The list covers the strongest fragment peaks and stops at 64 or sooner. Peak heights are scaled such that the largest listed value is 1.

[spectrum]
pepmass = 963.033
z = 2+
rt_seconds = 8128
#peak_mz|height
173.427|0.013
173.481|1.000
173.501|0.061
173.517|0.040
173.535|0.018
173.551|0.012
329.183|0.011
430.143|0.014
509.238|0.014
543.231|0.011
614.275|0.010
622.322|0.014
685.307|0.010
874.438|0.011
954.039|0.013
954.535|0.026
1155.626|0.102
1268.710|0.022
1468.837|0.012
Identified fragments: 874.438 -> y8; 1155.626 -> y11; 1268.710 -> y12; 1468.837 -> y14; 329.183 -> b3; 954.039 -> precursor-H2O++; 954.535 -> precursor-NH3++
Potential peptides:
1. QLSQSLLPAIVELAEDAK, probability 90%
Modified residues: none; Share of listed intensity explained: 14%; Bond coverage: 5 of 17; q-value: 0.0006; Observed mass: 1924.051 Da

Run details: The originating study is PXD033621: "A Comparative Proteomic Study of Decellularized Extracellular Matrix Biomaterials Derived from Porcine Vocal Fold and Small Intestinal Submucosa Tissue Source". Sample species: Sus scrofa. Conditions of this sample: material: small intestinal submucosa; treatment: decellularized (commercial). enzyme=trypsin. The experiment used Orbitrap Fusion as its mass spectrometer.